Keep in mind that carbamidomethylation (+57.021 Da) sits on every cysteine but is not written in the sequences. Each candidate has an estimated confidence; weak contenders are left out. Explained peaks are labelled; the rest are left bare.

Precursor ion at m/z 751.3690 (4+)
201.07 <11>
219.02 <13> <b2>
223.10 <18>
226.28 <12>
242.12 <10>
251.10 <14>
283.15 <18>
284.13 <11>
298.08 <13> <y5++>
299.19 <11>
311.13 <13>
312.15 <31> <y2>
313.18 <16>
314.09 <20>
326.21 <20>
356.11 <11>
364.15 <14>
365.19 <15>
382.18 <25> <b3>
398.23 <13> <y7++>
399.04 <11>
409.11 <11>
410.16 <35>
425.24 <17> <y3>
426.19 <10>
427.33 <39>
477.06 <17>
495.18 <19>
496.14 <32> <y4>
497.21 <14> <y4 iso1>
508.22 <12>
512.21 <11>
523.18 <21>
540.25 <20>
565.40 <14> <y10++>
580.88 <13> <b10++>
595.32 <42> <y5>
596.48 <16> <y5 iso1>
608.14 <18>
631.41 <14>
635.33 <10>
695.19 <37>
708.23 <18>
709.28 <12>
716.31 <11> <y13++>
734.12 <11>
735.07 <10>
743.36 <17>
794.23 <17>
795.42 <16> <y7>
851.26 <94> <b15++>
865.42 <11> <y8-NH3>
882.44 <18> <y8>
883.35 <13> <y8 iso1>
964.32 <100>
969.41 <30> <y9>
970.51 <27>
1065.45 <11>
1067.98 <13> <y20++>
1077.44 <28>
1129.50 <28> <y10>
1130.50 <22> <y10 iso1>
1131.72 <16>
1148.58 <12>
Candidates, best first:
#1 MSYFLNIHGPSEPVETACSSSLVAIHR (confidence 99%)
Monoisotopic mass: 3001.4426 Da
Precursor error: +1.4 ppm
Matched intensity: 39%
Bond coverage: 14 of 26
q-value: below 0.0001
Protein: Polyketide synthase PksJ (pksJ, P40806)
Order not fixed by the main ion series: M1-S2, F4-I7, H8-P10, S11-V14, T16-A17, S21-L22, H26-R27

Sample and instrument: The sample analysed here came from Bacillus subtilis subsp. subtilis NCIB 3610 = ATCC 6051 = DSM 10. Recorded for this sample: strain: NCIB 3610; material: pellicle biofilm cells; time: 28 h. The protease used was trypsin. Dissociation method: HCD. Fragment tolerance: 0.5 m/z.